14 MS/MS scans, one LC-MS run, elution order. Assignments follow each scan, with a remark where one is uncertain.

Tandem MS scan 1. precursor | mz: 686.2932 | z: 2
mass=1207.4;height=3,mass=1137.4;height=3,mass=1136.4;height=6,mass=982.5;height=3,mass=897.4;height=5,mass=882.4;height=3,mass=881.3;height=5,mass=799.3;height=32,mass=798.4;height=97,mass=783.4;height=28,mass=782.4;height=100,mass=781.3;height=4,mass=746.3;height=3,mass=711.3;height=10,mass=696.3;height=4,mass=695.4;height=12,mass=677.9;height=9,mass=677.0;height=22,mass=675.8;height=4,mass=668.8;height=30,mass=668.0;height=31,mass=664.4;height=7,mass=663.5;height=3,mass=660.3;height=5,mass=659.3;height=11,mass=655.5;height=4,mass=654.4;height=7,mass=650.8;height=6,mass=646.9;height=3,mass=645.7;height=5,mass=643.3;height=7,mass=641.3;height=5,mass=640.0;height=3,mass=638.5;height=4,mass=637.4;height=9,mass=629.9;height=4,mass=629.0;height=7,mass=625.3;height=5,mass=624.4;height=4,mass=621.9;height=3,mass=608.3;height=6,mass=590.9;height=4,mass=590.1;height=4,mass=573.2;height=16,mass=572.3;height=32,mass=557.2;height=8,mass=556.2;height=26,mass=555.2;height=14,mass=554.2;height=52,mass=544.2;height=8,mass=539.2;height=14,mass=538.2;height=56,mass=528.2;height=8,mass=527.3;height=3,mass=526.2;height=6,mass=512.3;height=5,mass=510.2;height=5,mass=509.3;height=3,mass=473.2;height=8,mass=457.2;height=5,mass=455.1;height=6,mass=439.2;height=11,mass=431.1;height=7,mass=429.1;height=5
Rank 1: EPM[+31.9898]TVSSDQM[+15.9949]AK - probable
Modified residues: dioxidation on M3 and oxidation on M10; Calculated monoisotopic mass: 1370.5694 Da; Precursor error: +1.8 ppm; Matched intensity: 30%; Organism: Homo sapiens; Observed mass: 1370.572 Da
Assignments: 473.2 b4-H2O+, 572.3 b5-H2O+, 573.2 b5-H2O+ iso1, 608.3 y5+, 659.3 b6-H2O+, 660.3 b6-H2O+ iso1, 695.4 y6+, 696.3 y6+ iso1, 746.3 b7-H2O+, 782.4 y7+, 783.4 y7+ iso1, 881.3 y8+, 882.4 y8+ iso1, 982.5 y9+, 1136.4 b10-H2O+, 1207.4 b11-H2O+

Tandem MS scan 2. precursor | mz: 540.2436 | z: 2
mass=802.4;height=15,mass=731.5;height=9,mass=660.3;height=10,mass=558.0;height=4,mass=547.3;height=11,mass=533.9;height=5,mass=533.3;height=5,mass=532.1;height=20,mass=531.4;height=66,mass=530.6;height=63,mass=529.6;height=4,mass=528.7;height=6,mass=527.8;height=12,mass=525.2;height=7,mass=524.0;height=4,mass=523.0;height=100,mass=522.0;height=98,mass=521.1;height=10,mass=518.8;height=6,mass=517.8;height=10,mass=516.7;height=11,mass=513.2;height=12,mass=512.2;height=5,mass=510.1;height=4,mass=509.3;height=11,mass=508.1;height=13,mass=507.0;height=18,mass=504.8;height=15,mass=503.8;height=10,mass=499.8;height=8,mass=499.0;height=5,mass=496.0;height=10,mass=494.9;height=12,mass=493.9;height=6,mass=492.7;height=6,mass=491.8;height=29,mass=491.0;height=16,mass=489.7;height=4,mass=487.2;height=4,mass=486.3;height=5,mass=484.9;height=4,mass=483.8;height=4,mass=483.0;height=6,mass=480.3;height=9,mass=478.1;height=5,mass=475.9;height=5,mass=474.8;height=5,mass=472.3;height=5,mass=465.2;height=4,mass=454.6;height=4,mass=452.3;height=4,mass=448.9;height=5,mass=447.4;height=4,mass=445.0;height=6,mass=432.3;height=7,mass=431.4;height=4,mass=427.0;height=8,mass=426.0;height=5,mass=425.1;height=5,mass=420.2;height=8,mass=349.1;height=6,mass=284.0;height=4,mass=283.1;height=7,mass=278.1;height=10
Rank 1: NM[+31.9898]AALDAADR - probable
Modified residues: dioxidation on M2; Calculated monoisotopic mass: 1078.4713 Da; Precursor error: +1.2 ppm; Matched intensity: 17%; Organism: Homo sapiens; Observed mass: 1078.473 Da
Assignments: 278.1 b2+, 349.1 b3+, 420.2 b4+, 432.3 y4+, 531.4 precursor-H2O++, 533.3 b5+, 547.3 y5+, 660.3 y6+, 802.4 y8+

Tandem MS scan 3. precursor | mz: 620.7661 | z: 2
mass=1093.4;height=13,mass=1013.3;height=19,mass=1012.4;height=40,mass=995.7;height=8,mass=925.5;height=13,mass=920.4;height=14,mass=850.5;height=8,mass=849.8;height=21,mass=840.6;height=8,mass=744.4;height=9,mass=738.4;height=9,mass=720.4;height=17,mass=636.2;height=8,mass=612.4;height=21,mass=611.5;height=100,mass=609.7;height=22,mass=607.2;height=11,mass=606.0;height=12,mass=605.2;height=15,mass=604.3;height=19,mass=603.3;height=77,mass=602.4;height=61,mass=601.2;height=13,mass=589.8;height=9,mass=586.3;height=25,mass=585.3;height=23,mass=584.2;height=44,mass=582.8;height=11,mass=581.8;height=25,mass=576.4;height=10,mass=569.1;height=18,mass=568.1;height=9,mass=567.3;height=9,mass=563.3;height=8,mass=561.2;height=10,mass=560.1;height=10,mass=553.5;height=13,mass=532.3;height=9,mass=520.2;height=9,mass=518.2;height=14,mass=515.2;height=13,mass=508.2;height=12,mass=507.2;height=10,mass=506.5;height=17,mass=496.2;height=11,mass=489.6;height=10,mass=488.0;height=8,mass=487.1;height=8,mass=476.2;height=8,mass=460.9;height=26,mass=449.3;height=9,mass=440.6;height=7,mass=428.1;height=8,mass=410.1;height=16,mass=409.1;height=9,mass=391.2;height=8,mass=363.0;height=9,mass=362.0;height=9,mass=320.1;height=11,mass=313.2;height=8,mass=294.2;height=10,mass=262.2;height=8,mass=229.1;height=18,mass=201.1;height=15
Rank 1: DIM[+31.9898]EDTIEDK - probable
Modified residues: dioxidation on M3; Calculated monoisotopic mass: 1239.5177 Da; Precursor error: -0.0 ppm; Matched intensity: 24%; Organism: Homo sapiens; Observed mass: 1239.518 Da
Assignments: 201.1 a2+, 229.1 b2+, 262.2 y2+, 391.2 y3+, 563.3 y9++, 611.5 precursor-H2O++, 636.2 b5+, 720.4 y6+, 850.5 b7+, 1012.4 y8+, 1013.3 y8+ iso1

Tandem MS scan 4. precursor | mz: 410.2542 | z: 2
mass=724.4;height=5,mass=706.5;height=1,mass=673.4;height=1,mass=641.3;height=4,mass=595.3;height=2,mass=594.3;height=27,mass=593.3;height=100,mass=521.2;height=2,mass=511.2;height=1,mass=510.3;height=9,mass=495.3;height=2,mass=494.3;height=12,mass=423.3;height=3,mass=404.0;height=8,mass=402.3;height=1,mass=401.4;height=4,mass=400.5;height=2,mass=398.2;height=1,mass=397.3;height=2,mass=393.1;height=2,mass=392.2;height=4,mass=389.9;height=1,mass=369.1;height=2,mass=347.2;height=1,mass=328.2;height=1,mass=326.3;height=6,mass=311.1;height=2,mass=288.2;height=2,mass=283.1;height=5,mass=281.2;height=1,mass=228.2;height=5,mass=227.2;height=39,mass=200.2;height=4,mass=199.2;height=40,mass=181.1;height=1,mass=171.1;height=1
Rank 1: LIVALM[+31.9898]K - probable
Modified residues: dioxidation on M6; Calculated monoisotopic mass: 818.4936 Da; Precursor error: +0.3 ppm; Matched intensity: 81%; Observed mass: 818.494 Da
Assignments: 199.2 a2+, 227.2 b2+, 326.3 b3+, 397.3 b4+, 401.4 precursor-H2O++, 423.3 y3+, 494.3 y4+, 495.3 y4+ iso1, 510.3 b5+, 511.2 b5+ iso1, 593.3 y5+, 594.3 y5+ iso1, 673.4 b6+

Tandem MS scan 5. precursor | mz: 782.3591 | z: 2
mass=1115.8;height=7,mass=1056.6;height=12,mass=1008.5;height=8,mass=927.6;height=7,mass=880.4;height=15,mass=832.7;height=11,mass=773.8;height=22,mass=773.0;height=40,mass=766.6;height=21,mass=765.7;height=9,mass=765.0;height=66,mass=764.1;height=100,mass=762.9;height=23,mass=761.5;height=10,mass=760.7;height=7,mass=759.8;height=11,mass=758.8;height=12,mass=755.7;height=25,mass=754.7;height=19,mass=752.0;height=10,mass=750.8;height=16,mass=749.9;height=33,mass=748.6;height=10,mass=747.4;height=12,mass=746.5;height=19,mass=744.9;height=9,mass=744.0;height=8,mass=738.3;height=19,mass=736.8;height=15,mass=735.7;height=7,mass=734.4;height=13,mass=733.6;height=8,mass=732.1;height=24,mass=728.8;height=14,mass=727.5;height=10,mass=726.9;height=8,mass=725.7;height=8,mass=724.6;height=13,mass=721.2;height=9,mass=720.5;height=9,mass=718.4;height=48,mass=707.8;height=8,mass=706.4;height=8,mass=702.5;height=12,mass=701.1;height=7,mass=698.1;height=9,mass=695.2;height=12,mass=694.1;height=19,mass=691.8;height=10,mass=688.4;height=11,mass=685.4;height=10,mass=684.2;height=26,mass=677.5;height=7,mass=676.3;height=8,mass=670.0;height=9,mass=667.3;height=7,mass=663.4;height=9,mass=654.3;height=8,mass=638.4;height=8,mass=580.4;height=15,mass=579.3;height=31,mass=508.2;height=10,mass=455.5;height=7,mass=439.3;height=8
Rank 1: M[+31.9898]YQTQVSDAGLYR - probable
Modified residues: dioxidation on M1; Calculated monoisotopic mass: 1562.7035 Da; Precursor error: +0.1 ppm; Matched intensity: 18%; Organism: Homo sapiens; Observed mass: 1562.704 Da
Assignments: 508.2 y4+, 579.3 y5+, 580.4 y5+ iso1, 667.3 b5-NH3+, 684.2 b5+, 685.4 b5+ iso1, 701.1 y12++, 773.0 precursor-H2O++, 880.4 y8+, 1008.5 y9+, 1056.6 b9+

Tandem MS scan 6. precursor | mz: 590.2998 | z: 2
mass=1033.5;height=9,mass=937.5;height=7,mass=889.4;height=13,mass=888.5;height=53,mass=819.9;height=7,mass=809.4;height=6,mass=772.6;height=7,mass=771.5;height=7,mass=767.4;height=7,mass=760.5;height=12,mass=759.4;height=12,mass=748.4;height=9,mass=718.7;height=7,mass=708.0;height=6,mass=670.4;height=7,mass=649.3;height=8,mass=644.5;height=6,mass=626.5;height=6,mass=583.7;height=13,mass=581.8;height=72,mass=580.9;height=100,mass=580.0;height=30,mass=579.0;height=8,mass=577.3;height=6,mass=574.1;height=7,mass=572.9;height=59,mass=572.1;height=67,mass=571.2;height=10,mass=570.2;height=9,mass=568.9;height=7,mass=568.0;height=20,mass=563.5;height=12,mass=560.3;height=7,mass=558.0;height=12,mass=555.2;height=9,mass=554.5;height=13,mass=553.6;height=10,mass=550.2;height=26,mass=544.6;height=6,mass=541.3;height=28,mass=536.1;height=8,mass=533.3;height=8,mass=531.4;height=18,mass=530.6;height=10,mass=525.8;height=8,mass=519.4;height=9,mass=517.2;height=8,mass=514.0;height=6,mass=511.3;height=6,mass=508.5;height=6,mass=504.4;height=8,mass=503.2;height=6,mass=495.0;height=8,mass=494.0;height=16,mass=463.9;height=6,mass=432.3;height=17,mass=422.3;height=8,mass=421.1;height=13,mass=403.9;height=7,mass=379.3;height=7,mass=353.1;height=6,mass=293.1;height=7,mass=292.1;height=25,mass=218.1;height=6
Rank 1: M[+31.9898]QEDLVTLAK - probable
Modified residues: dioxidation on M1; Calculated monoisotopic mass: 1178.5853 Da; Precursor error: -0.2 ppm; Matched intensity: 32%; Organism: Homo sapiens; Observed mass: 1178.585 Da
Assignments: 218.1 y2+, 292.1 b2+, 421.1 b3+, 432.3 y4+, 531.4 y5+, 536.1 b4+, 580.9 precursor-H2O++, 626.5 y6-H2O+, 644.5 y6+, 649.3 b5+, 748.4 b6+, 759.4 y7+, 888.5 y8+, 889.4 y8+ iso1, 1033.5 b9+

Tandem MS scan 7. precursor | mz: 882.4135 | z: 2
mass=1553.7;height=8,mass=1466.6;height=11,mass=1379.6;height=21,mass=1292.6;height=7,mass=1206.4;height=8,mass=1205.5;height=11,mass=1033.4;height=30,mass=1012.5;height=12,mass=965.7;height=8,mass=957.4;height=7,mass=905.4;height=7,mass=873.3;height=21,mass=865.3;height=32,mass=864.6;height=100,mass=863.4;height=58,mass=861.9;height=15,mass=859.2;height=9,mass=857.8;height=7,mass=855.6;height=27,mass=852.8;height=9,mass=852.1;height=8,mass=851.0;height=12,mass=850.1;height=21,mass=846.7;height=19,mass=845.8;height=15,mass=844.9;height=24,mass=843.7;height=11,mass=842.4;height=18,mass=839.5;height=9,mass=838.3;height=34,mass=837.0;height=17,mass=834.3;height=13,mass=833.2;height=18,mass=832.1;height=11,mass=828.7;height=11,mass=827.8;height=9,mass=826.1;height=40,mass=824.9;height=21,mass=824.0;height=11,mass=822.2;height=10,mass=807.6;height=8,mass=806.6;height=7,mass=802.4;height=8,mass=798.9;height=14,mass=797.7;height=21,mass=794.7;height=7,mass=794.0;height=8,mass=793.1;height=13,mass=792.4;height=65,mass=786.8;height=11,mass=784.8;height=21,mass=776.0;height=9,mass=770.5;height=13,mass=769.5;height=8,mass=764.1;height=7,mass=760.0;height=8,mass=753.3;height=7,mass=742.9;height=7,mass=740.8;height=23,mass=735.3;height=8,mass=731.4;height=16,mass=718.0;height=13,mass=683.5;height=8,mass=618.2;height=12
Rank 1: LPSSSSGDQLGSGDW[+15.9949]VR - favoured
Observed mass: 1762.812 Da
Assignments: 731.4 b8+, 735.3 y6+, 792.4 y7+, 826.1 y16++, 842.4 b9-NH3+, 873.3 precursor-H2O++, 905.4 y8+, 1012.5 b11-NH3+, 1033.4 y9+, 1205.5 y11+, 1206.4 y11+ iso1, 1292.6 y12+, 1379.6 y13+, 1466.6 y14+, 1553.7 y15+

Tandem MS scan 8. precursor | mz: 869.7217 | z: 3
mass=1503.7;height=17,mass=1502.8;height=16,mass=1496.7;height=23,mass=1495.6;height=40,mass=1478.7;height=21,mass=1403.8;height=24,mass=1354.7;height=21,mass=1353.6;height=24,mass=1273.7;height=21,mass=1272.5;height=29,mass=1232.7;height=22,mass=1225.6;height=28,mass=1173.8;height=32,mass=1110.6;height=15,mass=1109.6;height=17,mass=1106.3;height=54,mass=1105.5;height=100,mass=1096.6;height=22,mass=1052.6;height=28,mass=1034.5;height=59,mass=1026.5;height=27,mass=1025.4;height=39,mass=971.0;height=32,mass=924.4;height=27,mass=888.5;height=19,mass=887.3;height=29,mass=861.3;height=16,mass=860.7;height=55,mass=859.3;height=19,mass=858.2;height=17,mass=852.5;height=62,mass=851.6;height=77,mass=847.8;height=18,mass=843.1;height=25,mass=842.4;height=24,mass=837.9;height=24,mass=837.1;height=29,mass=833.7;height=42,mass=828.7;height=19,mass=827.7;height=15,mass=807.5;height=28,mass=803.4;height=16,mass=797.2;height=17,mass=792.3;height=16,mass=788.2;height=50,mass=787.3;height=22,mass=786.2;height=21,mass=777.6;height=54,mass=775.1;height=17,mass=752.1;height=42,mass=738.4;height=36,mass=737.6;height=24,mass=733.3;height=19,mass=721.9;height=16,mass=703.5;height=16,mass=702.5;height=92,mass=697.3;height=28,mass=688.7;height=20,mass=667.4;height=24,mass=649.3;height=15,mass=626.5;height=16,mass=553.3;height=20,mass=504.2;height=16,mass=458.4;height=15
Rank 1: VTYLVHNFEEGGGVAM[+15.9949]GM[+31.9898]YNQDK - uncertain
Observed mass: 2606.143 Da
Assignments: 504.2 y4+, 553.3 y9++, 649.3 y5-H2O+, 667.4 y5+, 688.7 y13++, 702.5 b13++, 752.1 b14++, 803.4 y21+++, 827.7 b7+, 837.1 y22+++, 861.3 b16++, 887.3 y7+, 971.0 b18++, 1034.5 y8+, 1052.6 b19++, 1105.5 y9+, 1109.6 b20++, 1173.8 b21++, 1232.7 b10+, 1403.8 b13+, 1502.8 b14+, 1503.7 b14+ iso1

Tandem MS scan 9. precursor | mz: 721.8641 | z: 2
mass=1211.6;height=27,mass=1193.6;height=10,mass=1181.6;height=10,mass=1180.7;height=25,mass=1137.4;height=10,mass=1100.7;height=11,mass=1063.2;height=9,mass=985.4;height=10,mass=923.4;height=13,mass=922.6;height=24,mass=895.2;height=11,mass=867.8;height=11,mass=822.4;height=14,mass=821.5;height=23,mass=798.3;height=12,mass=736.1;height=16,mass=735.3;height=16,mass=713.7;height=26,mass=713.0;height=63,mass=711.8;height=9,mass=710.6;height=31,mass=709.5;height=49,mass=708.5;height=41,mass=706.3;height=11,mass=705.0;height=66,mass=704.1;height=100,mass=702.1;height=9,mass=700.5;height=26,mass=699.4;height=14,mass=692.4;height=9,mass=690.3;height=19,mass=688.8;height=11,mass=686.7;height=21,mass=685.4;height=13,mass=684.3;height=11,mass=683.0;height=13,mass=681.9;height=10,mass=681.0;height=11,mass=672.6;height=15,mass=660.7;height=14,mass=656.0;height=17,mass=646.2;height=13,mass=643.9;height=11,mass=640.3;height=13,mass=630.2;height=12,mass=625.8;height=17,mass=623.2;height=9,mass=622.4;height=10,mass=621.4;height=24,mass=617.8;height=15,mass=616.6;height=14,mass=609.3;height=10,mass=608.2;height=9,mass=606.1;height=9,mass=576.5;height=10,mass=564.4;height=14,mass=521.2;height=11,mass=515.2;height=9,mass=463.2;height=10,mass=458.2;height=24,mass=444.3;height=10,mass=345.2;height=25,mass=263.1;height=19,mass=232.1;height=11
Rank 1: VM[+31.9898]EETLSYLLGR - probable
Modified residues: dioxidation on M2; Calculated monoisotopic mass: 1441.7123 Da; Precursor error: +0.9 ppm; Matched intensity: 32%; Organism: Homo sapiens; Observed mass: 1441.714 Da
Assignments: 232.1 y2+, 263.1 b2+, 345.2 y3+, 458.2 y4+, 521.2 b4+, 621.4 y5+, 622.4 y5+ iso1, 708.5 y6+, 713.0 precursor-H2O++, 735.3 b6+, 821.5 y7+, 922.6 y8+, 985.4 b8+, 1180.7 y10+, 1181.6 y10+ iso1, 1193.6 b10-H2O+, 1211.6 b10+

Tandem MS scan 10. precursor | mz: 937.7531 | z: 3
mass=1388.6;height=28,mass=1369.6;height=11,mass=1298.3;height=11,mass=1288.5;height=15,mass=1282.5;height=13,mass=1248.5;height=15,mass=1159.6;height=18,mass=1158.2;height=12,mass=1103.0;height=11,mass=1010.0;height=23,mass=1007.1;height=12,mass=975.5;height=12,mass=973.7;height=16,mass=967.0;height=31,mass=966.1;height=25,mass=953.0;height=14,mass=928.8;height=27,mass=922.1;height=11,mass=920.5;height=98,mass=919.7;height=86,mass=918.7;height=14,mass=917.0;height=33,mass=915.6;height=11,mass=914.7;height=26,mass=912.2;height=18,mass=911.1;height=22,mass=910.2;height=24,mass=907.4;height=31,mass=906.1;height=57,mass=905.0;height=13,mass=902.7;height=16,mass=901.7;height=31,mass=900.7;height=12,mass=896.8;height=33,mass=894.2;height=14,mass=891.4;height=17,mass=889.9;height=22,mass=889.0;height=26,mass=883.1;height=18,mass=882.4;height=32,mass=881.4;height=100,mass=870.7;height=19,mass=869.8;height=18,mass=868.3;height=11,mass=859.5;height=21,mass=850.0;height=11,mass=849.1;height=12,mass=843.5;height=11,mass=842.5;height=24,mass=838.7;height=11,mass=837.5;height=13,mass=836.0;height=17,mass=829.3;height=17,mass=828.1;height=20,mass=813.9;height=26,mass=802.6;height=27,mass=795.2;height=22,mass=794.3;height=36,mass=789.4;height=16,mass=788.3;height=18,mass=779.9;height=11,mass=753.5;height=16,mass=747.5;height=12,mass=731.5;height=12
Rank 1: TQPVTFDEIQEVEEEGVSPM[+31.9898]EEEK - outside chance
Observed mass: 2810.237 Da
Assignments: 794.3 y6+, 795.2 y6+ iso1, 881.4 y7+, 882.4 y7+ iso1, 907.4 b16-H2O++, 966.1 b17++, 1159.6 b10+, 1288.5 b11+

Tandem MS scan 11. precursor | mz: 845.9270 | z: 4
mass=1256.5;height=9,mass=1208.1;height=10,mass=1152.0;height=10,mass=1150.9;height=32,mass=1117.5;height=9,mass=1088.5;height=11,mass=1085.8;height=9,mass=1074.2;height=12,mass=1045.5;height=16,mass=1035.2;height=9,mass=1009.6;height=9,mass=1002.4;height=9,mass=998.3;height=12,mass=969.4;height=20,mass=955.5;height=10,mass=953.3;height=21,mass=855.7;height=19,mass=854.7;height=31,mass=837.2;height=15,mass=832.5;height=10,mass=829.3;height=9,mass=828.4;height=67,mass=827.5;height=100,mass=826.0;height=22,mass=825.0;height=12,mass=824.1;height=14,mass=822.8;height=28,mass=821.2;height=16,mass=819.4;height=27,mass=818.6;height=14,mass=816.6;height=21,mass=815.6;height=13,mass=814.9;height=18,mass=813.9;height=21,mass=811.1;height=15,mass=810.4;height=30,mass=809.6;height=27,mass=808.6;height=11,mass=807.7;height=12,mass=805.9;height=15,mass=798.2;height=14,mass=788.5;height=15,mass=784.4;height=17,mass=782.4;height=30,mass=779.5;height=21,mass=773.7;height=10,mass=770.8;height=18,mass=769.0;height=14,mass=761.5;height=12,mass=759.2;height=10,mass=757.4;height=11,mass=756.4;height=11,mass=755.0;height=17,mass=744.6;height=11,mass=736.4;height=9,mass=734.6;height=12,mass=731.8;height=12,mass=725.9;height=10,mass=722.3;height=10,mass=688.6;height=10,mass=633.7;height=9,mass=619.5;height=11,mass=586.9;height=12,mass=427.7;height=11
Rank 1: unidentified
Observed mass: 3379.679 Da

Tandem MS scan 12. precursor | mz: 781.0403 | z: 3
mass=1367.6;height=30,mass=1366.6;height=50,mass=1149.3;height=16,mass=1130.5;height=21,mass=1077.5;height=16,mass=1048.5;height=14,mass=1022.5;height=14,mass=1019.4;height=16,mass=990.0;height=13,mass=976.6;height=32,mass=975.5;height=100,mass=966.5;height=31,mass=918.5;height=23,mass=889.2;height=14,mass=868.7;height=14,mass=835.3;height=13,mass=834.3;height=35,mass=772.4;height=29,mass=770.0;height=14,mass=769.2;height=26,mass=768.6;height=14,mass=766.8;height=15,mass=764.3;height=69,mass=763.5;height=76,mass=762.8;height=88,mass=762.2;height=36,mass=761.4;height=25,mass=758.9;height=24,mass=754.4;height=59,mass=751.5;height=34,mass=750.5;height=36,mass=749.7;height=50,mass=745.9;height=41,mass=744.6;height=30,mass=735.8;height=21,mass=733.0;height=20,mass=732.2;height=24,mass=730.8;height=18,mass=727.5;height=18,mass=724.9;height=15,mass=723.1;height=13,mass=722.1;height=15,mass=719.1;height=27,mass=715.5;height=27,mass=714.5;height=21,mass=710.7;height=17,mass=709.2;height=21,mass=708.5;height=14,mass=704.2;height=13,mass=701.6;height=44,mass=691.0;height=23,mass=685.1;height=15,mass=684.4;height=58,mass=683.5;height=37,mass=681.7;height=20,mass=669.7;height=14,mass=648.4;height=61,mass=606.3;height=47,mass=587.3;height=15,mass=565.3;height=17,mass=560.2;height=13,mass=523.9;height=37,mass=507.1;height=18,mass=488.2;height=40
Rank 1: DM[+31.9898]DLVEVNEAFAPQYLAVER - outside chance
Observed mass: 2340.099 Da
Assignments: 488.2 y8++, 507.1 b4+, 523.9 y9++, 587.3 y5+, 606.3 b5+, 648.4 b11++, 750.5 y6+, 754.4 y13++, 834.3 b7+, 835.3 b7+ iso1, 868.7 y15++, 918.5 y16++, 975.5 y8+, 976.6 y8+ iso1, 1019.4 b18++, 1077.5 b9+, 1130.5 b10-H2O+, 1366.6 b12+, 1367.6 b12+ iso1

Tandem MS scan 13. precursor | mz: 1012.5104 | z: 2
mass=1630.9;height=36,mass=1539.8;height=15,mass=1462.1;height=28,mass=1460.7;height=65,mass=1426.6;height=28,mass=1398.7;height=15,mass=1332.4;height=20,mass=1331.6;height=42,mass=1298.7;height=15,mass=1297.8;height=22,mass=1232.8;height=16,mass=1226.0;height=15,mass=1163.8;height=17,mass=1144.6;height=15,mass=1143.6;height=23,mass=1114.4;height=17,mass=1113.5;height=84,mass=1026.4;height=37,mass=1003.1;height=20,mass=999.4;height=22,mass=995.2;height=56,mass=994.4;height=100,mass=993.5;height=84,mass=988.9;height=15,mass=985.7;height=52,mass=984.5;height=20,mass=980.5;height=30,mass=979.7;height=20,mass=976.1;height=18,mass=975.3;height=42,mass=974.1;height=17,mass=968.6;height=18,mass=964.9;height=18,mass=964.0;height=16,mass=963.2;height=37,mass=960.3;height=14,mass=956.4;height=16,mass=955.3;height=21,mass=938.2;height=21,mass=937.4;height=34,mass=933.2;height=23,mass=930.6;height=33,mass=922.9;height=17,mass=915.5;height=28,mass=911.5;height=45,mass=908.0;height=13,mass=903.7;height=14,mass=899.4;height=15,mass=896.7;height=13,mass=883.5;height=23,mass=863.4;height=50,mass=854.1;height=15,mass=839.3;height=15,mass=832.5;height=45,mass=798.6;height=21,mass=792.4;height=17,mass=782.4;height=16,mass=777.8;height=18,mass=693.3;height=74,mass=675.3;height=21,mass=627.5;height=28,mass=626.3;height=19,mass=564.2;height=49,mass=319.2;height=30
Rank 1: ELLELEALSM[+31.9898]AVESTGTAK - probable
Modified residues: dioxidation on M10; Calculated monoisotopic mass: 2023.0031 Da; Precursor error: +1.6 ppm; Matched intensity: 36%; Organism: Homo sapiens; Observed mass: 2023.006 Da
Assignments: 319.2 y3+, 564.2 y6+, 675.3 y7-H2O+, 693.3 y7+, 792.4 y8+, 863.4 y9+, 883.5 a8+, 911.5 b8+, 980.5 b9-H2O+, 1026.4 y10+, 1113.5 y11+, 1114.4 y11+ iso1, 1143.6 b10-H2O+, 1144.6 b10-H2O+ iso1, 1331.6 b12+, 1426.6 y14+, 1460.7 b13+, 1539.8 y15+

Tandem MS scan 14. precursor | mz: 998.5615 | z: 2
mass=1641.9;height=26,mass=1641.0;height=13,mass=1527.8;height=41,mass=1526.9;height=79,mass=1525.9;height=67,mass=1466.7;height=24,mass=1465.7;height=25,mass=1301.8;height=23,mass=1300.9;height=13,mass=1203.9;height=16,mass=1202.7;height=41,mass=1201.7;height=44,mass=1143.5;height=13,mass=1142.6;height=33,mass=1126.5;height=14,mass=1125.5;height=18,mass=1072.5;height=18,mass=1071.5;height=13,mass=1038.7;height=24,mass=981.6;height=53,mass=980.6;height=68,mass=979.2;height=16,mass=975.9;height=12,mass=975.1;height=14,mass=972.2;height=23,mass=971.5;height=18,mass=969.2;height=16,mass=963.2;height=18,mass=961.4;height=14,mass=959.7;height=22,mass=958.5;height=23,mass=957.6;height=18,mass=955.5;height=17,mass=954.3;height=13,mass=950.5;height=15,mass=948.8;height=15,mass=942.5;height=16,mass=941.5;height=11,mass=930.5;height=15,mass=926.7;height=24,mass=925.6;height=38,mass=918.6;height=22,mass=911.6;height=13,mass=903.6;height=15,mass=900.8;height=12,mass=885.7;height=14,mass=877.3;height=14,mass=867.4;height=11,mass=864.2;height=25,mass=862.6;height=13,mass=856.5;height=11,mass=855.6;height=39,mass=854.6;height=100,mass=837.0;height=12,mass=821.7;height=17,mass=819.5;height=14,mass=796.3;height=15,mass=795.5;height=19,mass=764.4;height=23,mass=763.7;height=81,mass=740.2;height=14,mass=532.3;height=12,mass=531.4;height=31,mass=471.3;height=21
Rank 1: INQDPQVM[+31.9898]LAPLISIALK - probable
Modified residues: dioxidation on M8; Calculated monoisotopic mass: 1995.1074 Da; Precursor error: +0.5 ppm; Matched intensity: 52%; Organism: Homo sapiens; Observed mass: 1995.108 Da
Assignments: 471.3 b4+, 531.4 y5+, 532.3 y5+ iso1, 763.7 y14++, 795.5 b7+, 854.6 y8+, 855.6 y8+ iso1, 925.6 y9+, 926.7 y9+ iso1, 930.5 a8+, 958.5 b8+, 1038.7 y10+, 1071.5 b9+, 1125.5 b10-NH3+, 1126.5 b10-NH3+ iso1, 1142.6 b10+, 1143.5 b10+ iso1, 1201.7 y11+, 1202.7 y11+ iso1, 1300.9 y12+, 1465.7 b13+, 1466.7 b13+ iso1, 1525.9 y14+, 1526.9 y14+ iso1, 1641.0 y15+

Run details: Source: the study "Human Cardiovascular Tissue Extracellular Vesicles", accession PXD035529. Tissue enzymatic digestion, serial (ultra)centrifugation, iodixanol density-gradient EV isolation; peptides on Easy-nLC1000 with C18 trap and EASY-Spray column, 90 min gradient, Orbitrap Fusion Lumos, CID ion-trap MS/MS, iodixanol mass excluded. Digestion was done with trypsin. How were the spectra acquired? On Orbitrap Fusion Lumos, using CID. Fragments were measured at unit resolution, so match them within 0.5 m/z.